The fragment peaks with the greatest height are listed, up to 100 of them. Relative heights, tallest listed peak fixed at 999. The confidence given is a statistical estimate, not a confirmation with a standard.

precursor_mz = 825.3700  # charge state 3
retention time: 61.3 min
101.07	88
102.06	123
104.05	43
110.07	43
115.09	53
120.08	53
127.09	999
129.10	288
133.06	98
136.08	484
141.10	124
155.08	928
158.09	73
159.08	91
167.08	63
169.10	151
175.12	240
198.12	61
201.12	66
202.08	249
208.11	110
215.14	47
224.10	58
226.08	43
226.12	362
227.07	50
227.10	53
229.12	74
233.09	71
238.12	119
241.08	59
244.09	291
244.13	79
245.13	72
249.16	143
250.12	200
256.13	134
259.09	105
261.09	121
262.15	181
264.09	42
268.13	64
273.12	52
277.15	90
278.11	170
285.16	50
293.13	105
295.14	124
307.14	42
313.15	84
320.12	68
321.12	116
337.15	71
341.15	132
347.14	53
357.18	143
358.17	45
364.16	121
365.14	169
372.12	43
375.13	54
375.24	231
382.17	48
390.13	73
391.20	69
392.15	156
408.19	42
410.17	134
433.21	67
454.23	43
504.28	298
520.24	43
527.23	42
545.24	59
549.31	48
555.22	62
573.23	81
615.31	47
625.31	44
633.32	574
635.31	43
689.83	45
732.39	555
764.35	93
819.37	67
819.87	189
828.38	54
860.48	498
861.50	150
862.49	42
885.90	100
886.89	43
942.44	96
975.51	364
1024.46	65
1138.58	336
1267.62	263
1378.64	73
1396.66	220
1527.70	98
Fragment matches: a2 (127.09), b2 (155.08), y5 (633.32), y6 (732.39), y7 (860.48), immonium Y (136.08), y8 (975.51), b3 (226.12), y9 (1138.58), y4 (504.28), internal DQ (244.09), y10 (1267.62), y1 (175.12), y3 (375.24), y11 (1396.66), y13-NH3++ (819.87), y2 (262.15), internal PA (169.10), internal YL-CO (249.16), internal LDQ (357.18), b5-H2O (410.17), internal PAS (256.13), internal PA-CO (141.10), b4-H2O (295.14), immonium E (102.06), internal ME (261.09), internal PAS-H2O (238.12), b3-H2O (208.11), internal EE (259.09), y14++ (885.90), y12 (1527.70), y15++ (942.44), y12++ (764.35), internal AS (159.08), internal YL (277.15), immonium Q (101.07), b4 (313.15), b6-H2O (573.23), y4-NH3++ (244.13), internal LD (229.12), internal MEE (390.13), y1-NH3 (158.09), y11-H2O (1378.64), y2-NH3 (245.13), internal ME-CO (233.09), precursor-H2O+++ (819.37), internal IS (201.12), a3 (198.12), internal EE-H2O (241.08), y13++ (828.38), internal DQM (375.13), a4 (285.16), y5-H2O (615.31), y11-H2O++ (689.83), y10-H2O++ (625.31), internal YLDQ (520.24), immonium M (104.05), internal MEE-H2O (372.12)
Proposed peptide: GPASN[Deamidated]YLDQMEEYDKVEEISR - 0.95
PTMs: deamidation on N5 | Elemental formula: C105H160N26O41S | Theoretical neutral mass: 2473.0955 Da | Precursor error: -3.0 ppm | Bonds covered: 18 of 20 | Protein match: Hedgehog-interacting protein (HHIP, Q96QV1) | Location: 190-210 | Taxon: Homo sapiens

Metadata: Taxonomy: Homo sapiens. Sample details: strain: HUVEC (primary human umbilical vein endothelial cells); material: cell culture supernatant (secretome); treatment: interleukin-1 beta; method: shotgun LC-MS/MS, Q Exactive. Proteolysis was carried out with trypsin. Note that fragmentation was by HCD.